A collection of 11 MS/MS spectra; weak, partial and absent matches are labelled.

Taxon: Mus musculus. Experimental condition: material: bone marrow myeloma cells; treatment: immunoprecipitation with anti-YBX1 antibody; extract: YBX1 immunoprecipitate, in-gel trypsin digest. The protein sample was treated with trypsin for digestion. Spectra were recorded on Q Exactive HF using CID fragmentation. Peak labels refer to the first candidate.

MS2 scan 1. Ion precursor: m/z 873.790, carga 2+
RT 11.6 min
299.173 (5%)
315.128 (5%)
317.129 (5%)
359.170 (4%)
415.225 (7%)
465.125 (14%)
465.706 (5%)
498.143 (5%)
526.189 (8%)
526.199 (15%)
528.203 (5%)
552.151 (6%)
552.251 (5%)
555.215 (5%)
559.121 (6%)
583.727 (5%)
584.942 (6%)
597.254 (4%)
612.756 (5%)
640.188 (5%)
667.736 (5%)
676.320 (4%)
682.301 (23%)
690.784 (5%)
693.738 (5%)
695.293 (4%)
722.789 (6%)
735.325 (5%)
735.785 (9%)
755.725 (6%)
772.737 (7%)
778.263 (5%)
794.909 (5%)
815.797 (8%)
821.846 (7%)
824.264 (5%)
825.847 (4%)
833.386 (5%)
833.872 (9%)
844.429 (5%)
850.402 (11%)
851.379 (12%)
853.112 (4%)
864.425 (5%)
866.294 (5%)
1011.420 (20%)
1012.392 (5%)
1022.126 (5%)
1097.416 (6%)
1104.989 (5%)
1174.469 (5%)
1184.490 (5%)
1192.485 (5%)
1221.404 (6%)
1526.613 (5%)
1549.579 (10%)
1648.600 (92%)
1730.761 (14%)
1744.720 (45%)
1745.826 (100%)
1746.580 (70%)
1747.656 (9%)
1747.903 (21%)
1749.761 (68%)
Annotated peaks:
y10: 1221.404
y12^2+: 772.737
b4: 526.199
b5: 682.301
b7: 850.402
b10: 1184.490
y4-H3PO4: 465.125
y5-H3PO4: 552.151
b11-NH3^2+: 612.756
b13-H3PO4^2+: 735.785
p: 1746.580
Best hit: TTC[Carbamidomethyl]YRPAC[Carbamidomethyl]SSGS[Phospho]C[Carbamidomethyl]C[Carbamidomethyl]
Conf.: 0.85
Not ruled out: other (0.15)
Taxon: Mus musculus

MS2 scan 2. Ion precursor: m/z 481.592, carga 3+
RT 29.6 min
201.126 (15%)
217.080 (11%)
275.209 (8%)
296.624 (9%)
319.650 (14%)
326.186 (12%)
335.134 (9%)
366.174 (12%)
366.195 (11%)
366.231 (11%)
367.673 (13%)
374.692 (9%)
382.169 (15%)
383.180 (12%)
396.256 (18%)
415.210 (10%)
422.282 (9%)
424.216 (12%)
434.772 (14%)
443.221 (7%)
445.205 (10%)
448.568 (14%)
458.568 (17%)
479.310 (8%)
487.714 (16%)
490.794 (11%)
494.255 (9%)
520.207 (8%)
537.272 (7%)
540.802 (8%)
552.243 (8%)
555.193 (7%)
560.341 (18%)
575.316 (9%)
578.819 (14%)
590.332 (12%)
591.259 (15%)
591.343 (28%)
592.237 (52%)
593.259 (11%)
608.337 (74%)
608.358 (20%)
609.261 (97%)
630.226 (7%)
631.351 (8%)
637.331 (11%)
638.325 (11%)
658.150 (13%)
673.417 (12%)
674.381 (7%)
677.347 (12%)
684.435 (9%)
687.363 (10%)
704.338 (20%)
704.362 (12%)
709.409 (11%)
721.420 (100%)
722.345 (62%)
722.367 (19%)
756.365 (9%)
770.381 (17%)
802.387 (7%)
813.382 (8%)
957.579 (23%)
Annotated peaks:
y2: 275.209
y3: 422.282
y5: 608.337
y6: 721.420
b3: 366.174
b5: 609.261
b6: 722.345
y5-H2O: 590.332
b5-H2O: 591.259
b5-NH3: 592.237
b5-NH3^2+: 296.624
b6-H2O: 704.338
Best hit: N[Deamidated]HLQDILEGFKK
Conf.: 0.98
Not ruled out: none close
Taxon: Mus musculus

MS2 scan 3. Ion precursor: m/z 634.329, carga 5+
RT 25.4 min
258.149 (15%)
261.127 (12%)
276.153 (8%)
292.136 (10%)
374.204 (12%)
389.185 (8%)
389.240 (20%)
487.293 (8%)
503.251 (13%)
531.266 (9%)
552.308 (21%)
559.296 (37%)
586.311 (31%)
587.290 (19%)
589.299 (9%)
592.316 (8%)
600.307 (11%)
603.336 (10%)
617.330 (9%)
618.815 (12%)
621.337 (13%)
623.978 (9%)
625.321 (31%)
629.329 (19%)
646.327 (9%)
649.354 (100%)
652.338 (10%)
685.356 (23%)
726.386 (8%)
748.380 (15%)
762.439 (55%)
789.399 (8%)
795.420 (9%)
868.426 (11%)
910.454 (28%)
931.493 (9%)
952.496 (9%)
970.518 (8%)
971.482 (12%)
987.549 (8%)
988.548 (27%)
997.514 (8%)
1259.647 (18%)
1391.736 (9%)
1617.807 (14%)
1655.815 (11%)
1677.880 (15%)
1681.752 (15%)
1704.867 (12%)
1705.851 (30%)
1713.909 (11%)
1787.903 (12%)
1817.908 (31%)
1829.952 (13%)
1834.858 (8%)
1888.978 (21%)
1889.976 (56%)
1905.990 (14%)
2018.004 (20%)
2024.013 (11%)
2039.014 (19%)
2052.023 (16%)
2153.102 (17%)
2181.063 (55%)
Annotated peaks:
y2: 276.153
y3: 389.240
y4: 552.308
y5: 649.354
y6: 762.439
y8: 987.549
y13^2+: 789.399
b12^2+: 618.815
b16: 1704.867
b17: 1817.908
b18: 1888.978
b19: 2052.023
b20: 2181.063
y2-H2O: 258.149
y8-NH3: 970.518
b6-H2O: 586.311
b6-NH3: 587.290
b9-H2O: 868.426
int(LPY): 374.204
int(LPYI): 487.293
int(PYIE): 503.251
Best hit: QPALGHPGQRPD[Dehydrated]KEPNLAYEPQLPYIEK
Conf.: 0.25
Not ruled out: QPALGHPGQRPDKEPNLAYE[Dehydrated]PQLPYIEK (0.05); other (0.70)
Positional isomers that this scan does not fully resolve.

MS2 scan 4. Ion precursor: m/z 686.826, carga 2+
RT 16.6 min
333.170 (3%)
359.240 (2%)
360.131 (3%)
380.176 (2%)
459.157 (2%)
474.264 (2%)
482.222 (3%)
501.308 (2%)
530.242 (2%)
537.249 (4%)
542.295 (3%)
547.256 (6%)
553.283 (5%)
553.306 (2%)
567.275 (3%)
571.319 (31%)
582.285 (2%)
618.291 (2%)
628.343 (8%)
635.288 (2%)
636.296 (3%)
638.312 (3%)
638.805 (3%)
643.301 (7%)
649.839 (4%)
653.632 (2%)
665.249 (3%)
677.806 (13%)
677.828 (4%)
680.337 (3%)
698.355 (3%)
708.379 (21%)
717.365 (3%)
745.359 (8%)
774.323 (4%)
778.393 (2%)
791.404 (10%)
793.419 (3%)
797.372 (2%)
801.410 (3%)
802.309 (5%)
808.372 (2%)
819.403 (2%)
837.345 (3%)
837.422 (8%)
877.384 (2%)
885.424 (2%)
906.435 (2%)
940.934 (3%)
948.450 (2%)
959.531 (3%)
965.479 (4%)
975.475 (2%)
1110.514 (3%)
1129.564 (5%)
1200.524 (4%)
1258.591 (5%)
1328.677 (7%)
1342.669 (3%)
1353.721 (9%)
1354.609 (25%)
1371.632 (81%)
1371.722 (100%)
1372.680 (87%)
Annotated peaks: nothing assigned
Best hit: no peptide assigned

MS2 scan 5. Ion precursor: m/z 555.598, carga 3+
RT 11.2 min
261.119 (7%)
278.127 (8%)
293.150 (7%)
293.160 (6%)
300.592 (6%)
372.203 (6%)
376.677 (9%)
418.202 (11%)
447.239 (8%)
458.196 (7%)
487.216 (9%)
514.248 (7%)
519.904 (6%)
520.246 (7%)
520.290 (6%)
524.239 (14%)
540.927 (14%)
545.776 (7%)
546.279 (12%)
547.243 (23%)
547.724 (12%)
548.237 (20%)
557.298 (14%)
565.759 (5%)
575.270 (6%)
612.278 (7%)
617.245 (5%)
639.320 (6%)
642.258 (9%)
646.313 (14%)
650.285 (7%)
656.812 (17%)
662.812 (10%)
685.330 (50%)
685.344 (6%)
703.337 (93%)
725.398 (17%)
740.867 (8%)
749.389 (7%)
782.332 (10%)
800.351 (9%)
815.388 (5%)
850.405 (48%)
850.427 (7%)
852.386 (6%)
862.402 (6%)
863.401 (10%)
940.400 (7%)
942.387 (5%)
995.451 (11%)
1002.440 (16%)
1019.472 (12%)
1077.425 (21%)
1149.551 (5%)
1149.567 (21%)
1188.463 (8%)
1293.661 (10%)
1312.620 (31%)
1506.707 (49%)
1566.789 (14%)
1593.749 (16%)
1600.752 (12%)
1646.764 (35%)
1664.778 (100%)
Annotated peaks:
y3: 418.202
y4: 547.243
y5: 646.313
y6: 703.337
y7: 850.405
y10: 1149.567
y11: 1312.620
y11^2+: 656.812
y12^2+: 685.330
y13: 1506.707
y14: 1593.749
b8: 815.388
b10: 1019.472
b3-H2O: 278.127
b10-NH3: 1002.440
p: 1664.778
Best hit: ASHGYGGK[Carbamidomethyl]FGVEQDR
Conf.: 0.70
Not ruled out: other (0.30)

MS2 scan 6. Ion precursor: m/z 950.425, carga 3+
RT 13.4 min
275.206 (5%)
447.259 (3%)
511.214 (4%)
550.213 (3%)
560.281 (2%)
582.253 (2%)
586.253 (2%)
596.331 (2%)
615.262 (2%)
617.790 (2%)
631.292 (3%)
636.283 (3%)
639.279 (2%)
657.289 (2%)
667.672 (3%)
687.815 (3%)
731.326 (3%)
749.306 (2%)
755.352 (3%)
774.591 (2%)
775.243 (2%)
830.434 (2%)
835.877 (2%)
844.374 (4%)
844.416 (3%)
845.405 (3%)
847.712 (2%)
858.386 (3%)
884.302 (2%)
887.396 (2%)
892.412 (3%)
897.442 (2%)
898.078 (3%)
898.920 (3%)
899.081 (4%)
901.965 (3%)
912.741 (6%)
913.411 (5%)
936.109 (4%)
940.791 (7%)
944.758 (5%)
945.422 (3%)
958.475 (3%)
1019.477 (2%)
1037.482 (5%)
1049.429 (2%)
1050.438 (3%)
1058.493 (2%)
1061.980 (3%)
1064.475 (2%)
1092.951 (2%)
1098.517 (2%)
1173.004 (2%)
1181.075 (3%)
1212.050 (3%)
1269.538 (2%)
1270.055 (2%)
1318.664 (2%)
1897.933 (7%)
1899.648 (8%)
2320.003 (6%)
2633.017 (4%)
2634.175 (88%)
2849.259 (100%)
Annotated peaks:
y2: 275.206
y4: 447.259
y9: 1049.429
y26: 2634.175
b6: 586.253
b7: 657.289
b18^2+: 844.374
b5-H2O: 511.214
b7-H2O: 639.279
b18-NH3^2+: 835.877
b19-NH3^2+: 892.412
p-NH3^3+: 944.758
p: 2849.259
y9 iso1: 1050.438
Best hit: [Carbamidomethyl]-GTPDTGAASEEKGDTAAALEDDNEGDKK
Conf.: 0.20
Not ruled out: GTPD[Carbamidomethyl]TGAASEEKGDTAAALEDDNEGDKK (0.10); other (0.70)
Positional isomers that this scan does not fully resolve.

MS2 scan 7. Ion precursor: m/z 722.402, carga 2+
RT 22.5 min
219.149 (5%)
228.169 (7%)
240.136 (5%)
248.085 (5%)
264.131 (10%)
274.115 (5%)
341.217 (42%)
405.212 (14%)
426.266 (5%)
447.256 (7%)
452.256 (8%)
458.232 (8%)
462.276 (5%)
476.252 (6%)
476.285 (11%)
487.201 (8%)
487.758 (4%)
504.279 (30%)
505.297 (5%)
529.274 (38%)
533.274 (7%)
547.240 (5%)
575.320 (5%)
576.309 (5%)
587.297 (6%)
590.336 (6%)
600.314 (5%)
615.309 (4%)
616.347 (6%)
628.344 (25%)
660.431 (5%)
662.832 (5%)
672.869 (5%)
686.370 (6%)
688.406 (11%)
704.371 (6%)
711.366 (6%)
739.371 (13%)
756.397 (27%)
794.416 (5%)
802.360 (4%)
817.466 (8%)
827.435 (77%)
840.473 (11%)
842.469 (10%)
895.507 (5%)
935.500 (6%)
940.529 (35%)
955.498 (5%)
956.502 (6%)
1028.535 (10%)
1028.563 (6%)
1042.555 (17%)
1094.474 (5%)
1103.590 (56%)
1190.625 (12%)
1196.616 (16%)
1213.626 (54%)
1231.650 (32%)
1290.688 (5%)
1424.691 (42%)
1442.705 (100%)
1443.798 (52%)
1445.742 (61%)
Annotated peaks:
y4: 458.232
y5: 529.274
y6: 628.344
y7: 756.397
y8: 827.435
y9: 940.529
y10: 1103.590
y11: 1231.650
y12^2+: 672.869
b3: 341.217
b4: 504.279
b6: 688.406
y7-NH3: 739.371
y8-H2O^2+: 405.212
y11-H2O: 1213.626
a4: 476.285
p: 1443.798
int(QYLA): 476.252
Best hit: VIQYLAQVASSHK
Conf.: 0.75
Not ruled out: other (0.25)

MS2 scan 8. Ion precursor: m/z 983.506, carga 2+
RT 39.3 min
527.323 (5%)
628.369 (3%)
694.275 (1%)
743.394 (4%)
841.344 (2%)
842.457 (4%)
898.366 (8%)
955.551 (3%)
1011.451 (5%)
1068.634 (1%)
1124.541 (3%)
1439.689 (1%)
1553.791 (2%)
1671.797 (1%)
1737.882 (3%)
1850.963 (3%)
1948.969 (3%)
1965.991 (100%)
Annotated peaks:
y5: 694.275
y6: 841.344
y7: 898.366
y8: 1011.451
y9: 1124.541
y12: 1439.689
y14: 1737.882
y15: 1850.963
b4: 527.323
b5: 628.369
b6: 743.394
b7: 842.457
b8: 955.551
b9: 1068.634
p: 1965.991
Best hit: DLK[Carbamidomethyl]ITDVIIGFQAC[Carbamidomethyl]C[Carbamidomethyl]R
Conf.: 0.65
Not ruled out: other (0.35)

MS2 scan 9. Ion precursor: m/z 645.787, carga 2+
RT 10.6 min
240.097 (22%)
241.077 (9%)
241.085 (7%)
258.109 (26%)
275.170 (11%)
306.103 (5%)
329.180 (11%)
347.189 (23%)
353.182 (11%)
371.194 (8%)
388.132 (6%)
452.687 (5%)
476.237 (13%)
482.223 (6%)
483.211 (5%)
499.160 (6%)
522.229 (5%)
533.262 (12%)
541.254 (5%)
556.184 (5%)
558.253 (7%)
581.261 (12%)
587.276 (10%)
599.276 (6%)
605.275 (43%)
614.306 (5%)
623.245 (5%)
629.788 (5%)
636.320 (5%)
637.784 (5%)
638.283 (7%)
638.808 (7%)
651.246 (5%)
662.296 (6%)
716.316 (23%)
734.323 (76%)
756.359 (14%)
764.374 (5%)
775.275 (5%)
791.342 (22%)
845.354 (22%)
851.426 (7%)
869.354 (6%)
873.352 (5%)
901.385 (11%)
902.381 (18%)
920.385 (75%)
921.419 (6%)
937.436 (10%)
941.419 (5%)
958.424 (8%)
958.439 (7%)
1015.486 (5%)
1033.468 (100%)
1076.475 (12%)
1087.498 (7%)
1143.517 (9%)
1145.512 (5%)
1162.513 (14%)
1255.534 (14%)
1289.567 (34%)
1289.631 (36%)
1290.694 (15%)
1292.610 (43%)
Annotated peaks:
y3: 347.189
y4: 476.237
y5: 605.275
y6: 791.342
y7: 920.385
y8: 1033.468
y9^2+: 581.261
b2: 258.109
b3: 371.194
y3-H2O: 329.180
y5-H2O: 587.276
y7-H2O: 902.381
y9-H2O: 1143.517
b2-H2O: 240.097
b2-NH3: 241.085
b3-H2O: 353.182
b4-H2O: 482.223
b4-NH3: 483.211
int(EEE): 388.132
Best hit: EQLEE[Carbamidomethyl]EEEAK
Conf.: 0.45
Not ruled out: EQLE[Carbamidomethyl]EEEEAK (0.25); other (0.30)
Positional isomers that this scan does not fully resolve.

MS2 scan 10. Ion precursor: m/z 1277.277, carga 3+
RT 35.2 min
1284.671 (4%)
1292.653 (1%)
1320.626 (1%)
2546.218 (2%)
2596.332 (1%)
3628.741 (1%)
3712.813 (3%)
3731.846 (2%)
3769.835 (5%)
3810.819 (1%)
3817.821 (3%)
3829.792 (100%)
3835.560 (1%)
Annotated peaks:
y34: 3628.741
p: 3829.792
Best hit: GGSPYNQFDIIPGDTLGGHTGPAGDSWLPAKS[Phospho]PPTNK
Conf.: 0.35
Not ruled out: GGS[Phospho]PYNQFDIIPGDTLGGHTGPAGDSWLPAKSPPTNK (0.05); other (0.60)
Positional isomers that this scan does not fully resolve.

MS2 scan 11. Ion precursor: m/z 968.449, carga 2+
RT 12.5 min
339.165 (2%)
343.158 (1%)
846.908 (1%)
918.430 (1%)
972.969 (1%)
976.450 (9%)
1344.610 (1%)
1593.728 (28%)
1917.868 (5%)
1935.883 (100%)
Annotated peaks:
y15: 1593.728
y16^2+: 846.908
b3: 343.158
p: 1935.883
Best hit: ENVPPGPE[Methyl]AC[Carbamidomethyl]SVHQEGSK
Conf.: 0.15
Not ruled out: ENVPPGPEAC[Carbamidomethyl]SVHQE[Methyl]GSK (0.15); other (0.70)
Positional isomers that this scan does not fully resolve.